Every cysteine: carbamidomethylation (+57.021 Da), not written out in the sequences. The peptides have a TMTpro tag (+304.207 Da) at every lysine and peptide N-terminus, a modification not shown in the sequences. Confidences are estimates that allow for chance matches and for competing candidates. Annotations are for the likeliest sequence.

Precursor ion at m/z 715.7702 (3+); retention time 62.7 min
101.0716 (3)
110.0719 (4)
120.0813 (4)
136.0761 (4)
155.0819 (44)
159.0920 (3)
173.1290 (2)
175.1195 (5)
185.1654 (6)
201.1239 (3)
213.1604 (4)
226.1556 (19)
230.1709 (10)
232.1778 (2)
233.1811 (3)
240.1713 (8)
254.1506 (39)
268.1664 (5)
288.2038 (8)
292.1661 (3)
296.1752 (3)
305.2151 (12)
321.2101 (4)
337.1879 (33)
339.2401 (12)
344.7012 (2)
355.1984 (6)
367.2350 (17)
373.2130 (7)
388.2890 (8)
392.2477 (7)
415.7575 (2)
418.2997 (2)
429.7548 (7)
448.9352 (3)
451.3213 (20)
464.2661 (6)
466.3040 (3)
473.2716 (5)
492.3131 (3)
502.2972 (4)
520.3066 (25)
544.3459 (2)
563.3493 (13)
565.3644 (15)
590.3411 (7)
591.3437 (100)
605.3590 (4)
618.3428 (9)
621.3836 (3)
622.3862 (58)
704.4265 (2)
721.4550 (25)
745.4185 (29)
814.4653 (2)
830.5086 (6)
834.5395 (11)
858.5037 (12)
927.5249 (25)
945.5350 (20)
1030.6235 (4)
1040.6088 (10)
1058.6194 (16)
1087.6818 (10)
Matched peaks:
ion	m/z
b3	591.3437
y3	622.3862
int. PG	155.0819
int. PGV	254.1506
b5	745.4185
b2	520.3066
y4	721.4550
b7-H2O	927.5249
b7	945.5350
y1	451.3213
int. LPGV	367.2350
b8	1058.6194
y2	565.3644
a3	563.3493
b6	858.5037
cleaved tag	305.2151
y5	834.5395
y8	1087.6818
b8-H2O	1040.6088
b1	392.2477
int. PGIS	355.1984
int. VL-CO	185.1654
a6	830.5086
int. PGI	268.1664
int. VL	213.1604
y3-NH3	605.3590
b2-H2O	502.2972
a8	1030.6235
a2	492.3131
int. IS	201.1239
int. PGVLV	466.3040
imm. Q	101.0716
int. IS-CO	173.1290
y4-NH3	704.4265
y8++	544.3459
Match: SQAPGISLPGVLVGNK 99%
PTMs: only the fixed ones; Molecular formula: C84[13C]14H167N21[15N]4O27; Calculated monoisotopic mass: 2144.2814 Da; Share of listed intensity explained: 75%; Bonds covered: 12 of 15; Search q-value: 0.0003; Protein: Intraflagellar transport protein 27 homolog (IFT27, Q9BW83); Protein's organism: Homo sapiens; Order not fixed by the main ion series: P4-G5, P9-V11

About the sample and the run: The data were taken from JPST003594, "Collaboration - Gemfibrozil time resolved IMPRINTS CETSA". The analysed material came from Homo sapiens. Conditions of this sample: strain: PC3; fraction: 18. The enzyme used for digestion was trypsin. The instrument in this experiment was Q Exactive; ions were fragmented by HCD.